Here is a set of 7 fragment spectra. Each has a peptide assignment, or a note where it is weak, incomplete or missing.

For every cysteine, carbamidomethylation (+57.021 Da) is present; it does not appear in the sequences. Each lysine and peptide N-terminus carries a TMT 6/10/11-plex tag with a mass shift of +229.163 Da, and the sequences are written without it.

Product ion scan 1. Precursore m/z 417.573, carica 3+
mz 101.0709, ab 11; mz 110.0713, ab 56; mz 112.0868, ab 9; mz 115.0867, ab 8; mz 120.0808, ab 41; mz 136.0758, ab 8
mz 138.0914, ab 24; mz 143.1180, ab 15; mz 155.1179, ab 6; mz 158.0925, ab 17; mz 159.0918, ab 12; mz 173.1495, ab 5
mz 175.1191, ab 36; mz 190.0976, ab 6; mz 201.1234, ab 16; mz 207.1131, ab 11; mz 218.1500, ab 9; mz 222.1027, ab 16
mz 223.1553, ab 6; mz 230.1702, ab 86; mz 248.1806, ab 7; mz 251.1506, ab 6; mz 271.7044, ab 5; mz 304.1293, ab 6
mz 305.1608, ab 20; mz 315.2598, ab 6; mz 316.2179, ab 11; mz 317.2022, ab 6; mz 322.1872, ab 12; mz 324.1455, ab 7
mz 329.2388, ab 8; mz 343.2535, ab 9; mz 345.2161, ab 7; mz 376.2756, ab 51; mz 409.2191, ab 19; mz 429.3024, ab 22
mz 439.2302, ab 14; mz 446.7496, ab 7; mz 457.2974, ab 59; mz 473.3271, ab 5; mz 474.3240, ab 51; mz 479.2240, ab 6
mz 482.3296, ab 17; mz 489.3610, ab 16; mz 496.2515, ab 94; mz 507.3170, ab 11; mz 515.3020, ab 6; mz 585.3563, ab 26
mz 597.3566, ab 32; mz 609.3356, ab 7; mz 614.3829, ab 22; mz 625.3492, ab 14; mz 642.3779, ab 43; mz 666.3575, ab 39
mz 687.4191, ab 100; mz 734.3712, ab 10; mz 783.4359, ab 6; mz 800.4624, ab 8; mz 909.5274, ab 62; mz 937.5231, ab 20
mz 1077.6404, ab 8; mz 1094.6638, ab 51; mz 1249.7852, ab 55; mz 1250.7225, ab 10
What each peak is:
- Q immonium, 101.07
- R-NH3 immonium, 112.09
- F immonium, 120.08
- y1-NH3, 158.09
- y1, 175.12
- whole tag, 230.17
- y2-NH3, 305.16
- a1, 316.22
- y2, 322.19
- y3, 409.22
- a2, 429.30
- b2, 457.30
- y4-NH3, 479.22
- y4, 496.25
- b3, 585.36
- y5, 609.34
- a4, 614.38
- b4-NH3, 625.35
- b4, 642.38
- y6, 666.36
Call: NLQGISSFR (0.99)
Matched intensity: 42% | Cleavages seen: 7 of 8 | Neutral mass: 1249.697 Da | Residues the ladder does not order: N1-L2

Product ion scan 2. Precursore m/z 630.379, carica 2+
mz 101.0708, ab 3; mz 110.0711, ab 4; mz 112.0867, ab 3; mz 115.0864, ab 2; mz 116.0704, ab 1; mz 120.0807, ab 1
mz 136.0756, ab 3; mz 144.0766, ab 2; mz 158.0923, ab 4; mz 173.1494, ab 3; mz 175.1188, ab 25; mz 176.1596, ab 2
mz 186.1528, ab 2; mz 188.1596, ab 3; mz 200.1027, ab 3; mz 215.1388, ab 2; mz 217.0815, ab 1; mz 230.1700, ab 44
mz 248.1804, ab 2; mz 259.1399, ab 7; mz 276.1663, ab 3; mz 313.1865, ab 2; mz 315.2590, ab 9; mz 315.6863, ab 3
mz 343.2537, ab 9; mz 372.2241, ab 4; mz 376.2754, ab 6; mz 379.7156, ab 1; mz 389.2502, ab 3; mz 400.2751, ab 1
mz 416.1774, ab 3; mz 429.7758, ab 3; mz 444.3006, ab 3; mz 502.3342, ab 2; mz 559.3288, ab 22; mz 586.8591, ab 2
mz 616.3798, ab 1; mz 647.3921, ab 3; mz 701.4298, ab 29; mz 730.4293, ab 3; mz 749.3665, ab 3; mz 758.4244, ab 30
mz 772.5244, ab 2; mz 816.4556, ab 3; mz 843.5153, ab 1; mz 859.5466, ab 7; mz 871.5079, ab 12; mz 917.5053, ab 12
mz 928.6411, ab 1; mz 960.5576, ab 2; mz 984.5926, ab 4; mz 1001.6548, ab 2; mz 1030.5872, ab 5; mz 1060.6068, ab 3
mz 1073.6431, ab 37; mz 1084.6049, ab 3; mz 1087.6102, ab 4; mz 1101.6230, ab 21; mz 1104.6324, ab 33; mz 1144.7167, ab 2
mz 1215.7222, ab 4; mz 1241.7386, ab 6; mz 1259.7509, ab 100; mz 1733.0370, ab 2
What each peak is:
- Q immonium, 101.07
- R-NH3 immonium, 112.09
- y1-NH3, 158.09
- y1, 175.12
- whole tag, 230.17
- y2-NH3, 259.14
- y2, 276.17
- int(AQI), 313.19
- a1, 315.26
- b1, 343.25
- y3-NH3, 372.22
- y3, 389.25
- int(TDAQ), 416.18
- b2, 444.30
- y4, 502.33
- b3, 559.33
- y6, 701.43
- a5, 730.43
- b5, 758.42
- y7, 816.46
- a6, 843.52
- b6, 871.51
- y8, 917.51
- b7, 984.59
- precursor, 1259.75
Call: LTDAQILTR (0.99)
Matched intensity: 64% | Cleavages seen: 7 of 8 | Neutral mass: 1258.743 Da | Residues the ladder does not order: A4-Q5

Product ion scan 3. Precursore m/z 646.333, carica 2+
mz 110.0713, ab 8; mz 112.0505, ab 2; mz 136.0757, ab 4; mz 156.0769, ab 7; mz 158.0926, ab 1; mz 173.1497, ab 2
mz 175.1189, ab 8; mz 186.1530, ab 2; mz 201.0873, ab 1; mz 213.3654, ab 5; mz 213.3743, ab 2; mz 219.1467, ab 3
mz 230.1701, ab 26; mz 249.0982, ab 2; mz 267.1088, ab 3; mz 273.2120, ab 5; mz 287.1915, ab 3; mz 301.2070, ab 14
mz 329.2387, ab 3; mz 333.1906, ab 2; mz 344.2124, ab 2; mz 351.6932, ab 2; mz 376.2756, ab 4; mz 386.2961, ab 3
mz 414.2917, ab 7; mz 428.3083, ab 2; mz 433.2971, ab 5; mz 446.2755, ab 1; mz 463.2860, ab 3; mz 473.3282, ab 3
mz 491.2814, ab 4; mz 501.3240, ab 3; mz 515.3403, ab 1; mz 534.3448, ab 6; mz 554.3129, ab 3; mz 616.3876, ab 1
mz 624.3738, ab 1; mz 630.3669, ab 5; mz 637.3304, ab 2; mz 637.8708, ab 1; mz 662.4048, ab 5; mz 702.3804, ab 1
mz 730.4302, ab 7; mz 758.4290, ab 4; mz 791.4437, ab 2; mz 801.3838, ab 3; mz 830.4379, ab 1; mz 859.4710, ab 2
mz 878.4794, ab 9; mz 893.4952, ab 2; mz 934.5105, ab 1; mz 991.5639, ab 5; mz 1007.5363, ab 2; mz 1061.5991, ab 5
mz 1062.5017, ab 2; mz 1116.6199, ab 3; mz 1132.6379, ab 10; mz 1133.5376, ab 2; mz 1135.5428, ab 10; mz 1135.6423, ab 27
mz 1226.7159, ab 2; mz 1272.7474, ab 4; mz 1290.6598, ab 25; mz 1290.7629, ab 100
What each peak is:
- y1-NH3, 158.09
- y1, 175.12
- whole tag, 230.17
- b1, 287.19
- b2, 344.21
- a3, 463.29
- b3, 491.28
- precursor-H2O²⁺, 637.33
- b6, 702.38
- y9, 801.38
- b8, 830.44
Call: GGFPGGAGASER (0.90)
Matched intensity: 14% | Cleavages seen: 6 of 11 | Neutral mass: 1290.651 Da | Residues the ladder does not order: P4-G6, A7-G8, A9-E11

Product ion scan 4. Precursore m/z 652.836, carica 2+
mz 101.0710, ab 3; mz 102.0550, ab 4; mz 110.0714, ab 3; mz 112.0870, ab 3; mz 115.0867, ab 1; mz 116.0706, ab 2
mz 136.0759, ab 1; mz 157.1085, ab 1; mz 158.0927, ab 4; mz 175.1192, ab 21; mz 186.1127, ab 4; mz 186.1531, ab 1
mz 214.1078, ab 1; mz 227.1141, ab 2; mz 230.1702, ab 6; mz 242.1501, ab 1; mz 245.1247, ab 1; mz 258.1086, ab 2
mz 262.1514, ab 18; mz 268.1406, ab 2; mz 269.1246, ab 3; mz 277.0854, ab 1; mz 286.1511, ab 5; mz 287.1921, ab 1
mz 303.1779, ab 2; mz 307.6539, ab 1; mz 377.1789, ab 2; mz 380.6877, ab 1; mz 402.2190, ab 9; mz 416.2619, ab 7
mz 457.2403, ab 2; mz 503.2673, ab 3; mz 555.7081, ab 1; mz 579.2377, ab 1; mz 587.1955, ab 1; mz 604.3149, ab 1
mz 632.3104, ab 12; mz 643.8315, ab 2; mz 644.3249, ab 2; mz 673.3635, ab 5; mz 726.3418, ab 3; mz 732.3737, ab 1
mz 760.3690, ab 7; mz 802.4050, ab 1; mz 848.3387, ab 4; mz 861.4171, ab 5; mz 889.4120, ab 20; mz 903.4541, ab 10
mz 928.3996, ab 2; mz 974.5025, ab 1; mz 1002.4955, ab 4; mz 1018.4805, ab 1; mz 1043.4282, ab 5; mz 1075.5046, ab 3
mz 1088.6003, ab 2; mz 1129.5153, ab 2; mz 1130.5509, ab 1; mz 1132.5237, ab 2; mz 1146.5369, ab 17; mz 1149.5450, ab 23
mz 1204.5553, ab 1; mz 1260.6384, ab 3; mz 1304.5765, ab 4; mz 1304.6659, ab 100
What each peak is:
- Q immonium, 101.07
- E immonium, 102.06
- R-NH3 immonium, 112.09
- y1-H2O, 157.11
- y1-NH3, 158.09
- y1, 175.12
- whole tag, 230.17
- y2-NH3, 286.15
- b1, 287.19
- y2, 303.18
- b2, 402.22
- y3, 416.26
- b3, 503.27
- a4, 604.31
- b4, 632.31
- precursor-H2O²⁺, 643.83
- precursor-NH3²⁺, 644.32
- y5, 673.36
- a5, 732.37
- b5, 760.37
- y6, 802.41
- a6, 861.42
- b6, 889.41
- y7, 903.45
- a7, 974.50
- b7, 1002.50
- y8, 1018.48
- b8, 1130.55
- precursor, 1304.67
Call: GDTEQEIQR (0.99)
Matched intensity: 66% | Cleavages seen: 8 of 8 | Neutral mass: 1303.657 Da | Residues the ladder does not order: none

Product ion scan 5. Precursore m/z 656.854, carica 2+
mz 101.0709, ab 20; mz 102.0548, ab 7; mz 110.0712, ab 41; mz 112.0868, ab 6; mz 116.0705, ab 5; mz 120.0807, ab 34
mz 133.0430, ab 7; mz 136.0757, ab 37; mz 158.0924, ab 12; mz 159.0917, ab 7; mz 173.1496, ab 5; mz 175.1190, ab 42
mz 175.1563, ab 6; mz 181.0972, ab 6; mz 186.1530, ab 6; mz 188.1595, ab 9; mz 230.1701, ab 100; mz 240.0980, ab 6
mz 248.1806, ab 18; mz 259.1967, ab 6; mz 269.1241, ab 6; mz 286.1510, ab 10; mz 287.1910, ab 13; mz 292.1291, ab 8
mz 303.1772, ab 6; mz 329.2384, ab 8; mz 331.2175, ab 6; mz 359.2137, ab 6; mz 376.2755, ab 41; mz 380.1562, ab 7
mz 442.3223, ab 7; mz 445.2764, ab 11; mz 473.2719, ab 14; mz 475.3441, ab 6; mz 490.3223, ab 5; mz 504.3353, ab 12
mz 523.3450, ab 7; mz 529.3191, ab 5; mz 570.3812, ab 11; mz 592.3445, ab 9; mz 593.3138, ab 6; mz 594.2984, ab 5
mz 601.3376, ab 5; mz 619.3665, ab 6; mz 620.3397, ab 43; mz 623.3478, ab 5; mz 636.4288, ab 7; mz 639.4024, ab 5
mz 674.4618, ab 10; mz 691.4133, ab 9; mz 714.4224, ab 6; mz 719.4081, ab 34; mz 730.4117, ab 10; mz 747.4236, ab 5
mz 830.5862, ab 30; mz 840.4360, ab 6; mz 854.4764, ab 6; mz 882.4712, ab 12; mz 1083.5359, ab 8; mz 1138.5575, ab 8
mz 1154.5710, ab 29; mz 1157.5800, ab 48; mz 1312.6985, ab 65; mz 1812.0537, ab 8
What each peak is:
- Q immonium, 101.07
- R-NH3 immonium, 112.09
- F immonium, 120.08
- Y immonium, 136.08
- y1-NH3, 158.09
- W immonium, 159.09
- y1, 175.12
- whole tag, 230.17
- a1, 259.20
- y2-NH3, 286.15
- b1, 287.19
- y2, 303.18
- a2, 445.28
- b2, 473.27
- a3, 592.34
- y4, 594.30
- b3, 620.34
- a4, 691.41
- b4, 719.41
- y6, 840.44
- a5, 854.48
- b5, 882.47
- precursor, 1312.70
Call: GWFVYQQR (0.99)
Matched intensity: 53% | Cleavages seen: 7 of 7 | Neutral mass: 1311.693 Da | Residues the ladder does not order: none

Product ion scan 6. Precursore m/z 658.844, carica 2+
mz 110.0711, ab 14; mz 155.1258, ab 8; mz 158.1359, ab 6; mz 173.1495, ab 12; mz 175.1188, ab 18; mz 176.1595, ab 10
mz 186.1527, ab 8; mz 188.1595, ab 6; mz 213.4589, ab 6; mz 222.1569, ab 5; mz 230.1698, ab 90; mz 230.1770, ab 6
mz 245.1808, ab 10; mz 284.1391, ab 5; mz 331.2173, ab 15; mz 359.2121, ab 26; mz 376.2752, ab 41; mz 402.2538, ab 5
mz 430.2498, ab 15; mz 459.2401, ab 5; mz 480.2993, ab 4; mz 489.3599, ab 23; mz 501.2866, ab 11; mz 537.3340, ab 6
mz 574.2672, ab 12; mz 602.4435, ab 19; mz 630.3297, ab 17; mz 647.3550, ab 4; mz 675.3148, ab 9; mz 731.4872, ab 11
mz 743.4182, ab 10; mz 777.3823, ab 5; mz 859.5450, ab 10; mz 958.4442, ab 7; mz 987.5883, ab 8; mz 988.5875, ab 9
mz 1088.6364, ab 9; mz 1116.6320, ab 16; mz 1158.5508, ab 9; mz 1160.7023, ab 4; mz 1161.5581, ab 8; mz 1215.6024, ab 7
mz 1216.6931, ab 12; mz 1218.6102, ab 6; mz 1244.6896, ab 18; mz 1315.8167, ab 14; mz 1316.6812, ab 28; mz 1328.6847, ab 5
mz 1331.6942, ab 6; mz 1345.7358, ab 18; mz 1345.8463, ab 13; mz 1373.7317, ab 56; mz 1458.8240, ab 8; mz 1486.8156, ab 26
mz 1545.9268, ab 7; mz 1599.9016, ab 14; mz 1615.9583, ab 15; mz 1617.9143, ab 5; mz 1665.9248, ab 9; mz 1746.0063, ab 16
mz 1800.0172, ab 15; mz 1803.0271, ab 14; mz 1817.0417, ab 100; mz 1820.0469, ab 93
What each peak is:
- y1, 175.12
- whole tag, 230.17
- b2, 459.24
- b3, 574.27
- b4, 675.31
- y6, 743.42
- b6, 958.44
- precursor, 1316.68
Call: NDDTPWIAR (0.90)
Matched intensity: 17% | Cleavages seen: 5 of 8 | Neutral mass: 1315.673 Da | Residues the ladder does not order: N1-D2, P5-W6, I7-A8

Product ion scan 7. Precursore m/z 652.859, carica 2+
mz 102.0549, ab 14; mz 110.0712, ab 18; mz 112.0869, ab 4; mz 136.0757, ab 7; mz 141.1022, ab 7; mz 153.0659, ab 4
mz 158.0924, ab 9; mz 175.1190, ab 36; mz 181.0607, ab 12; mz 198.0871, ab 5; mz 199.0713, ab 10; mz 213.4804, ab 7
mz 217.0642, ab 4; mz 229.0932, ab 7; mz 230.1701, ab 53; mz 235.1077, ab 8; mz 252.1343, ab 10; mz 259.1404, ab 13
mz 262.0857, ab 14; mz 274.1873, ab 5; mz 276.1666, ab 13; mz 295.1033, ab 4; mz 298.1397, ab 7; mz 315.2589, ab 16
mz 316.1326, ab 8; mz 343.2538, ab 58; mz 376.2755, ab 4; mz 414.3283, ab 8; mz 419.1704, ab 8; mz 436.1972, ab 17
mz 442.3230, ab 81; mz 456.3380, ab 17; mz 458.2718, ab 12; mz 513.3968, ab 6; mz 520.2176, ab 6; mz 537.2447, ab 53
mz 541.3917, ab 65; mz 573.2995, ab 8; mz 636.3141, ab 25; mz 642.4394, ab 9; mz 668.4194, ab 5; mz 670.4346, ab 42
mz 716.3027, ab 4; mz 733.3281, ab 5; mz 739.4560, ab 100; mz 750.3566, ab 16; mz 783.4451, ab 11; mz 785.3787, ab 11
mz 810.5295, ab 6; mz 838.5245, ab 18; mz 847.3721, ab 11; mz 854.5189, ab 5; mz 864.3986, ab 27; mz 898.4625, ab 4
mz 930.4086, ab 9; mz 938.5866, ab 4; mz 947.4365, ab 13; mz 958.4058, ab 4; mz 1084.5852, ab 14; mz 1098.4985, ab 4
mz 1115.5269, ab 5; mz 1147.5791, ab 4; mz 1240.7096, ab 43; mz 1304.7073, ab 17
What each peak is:
- R-NH3 immonium, 112.09
- y1-NH3, 158.09
- y1, 175.12
- whole tag, 230.17
- y2-NH3, 259.14
- y2, 276.17
- a1, 315.26
- b1, 343.25
- b2, 456.34
- y4-CH4SO, 458.27
- y5-CH4SO, 573.30
- b4, 668.42
- b5, 783.45
- y7-CH4SO, 785.38
- y8-CH4SO, 898.46
- precursor, 1304.71
Call: LIPDDVM[+15.9949]TR (0.80)
Neutral mass: 1303.703 Da

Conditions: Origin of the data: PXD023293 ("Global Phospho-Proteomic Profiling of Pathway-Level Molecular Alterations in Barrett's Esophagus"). organism=Homo sapiens. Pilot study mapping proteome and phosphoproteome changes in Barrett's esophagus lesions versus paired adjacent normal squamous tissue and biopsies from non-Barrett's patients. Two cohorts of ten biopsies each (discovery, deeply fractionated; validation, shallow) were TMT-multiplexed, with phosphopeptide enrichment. Enzyme: trypsin. MS/MS acquired on Q Exactive HF-X. The peak lists were processed by MaxQuant, which moves fragments of known charge to their 1+ m/z.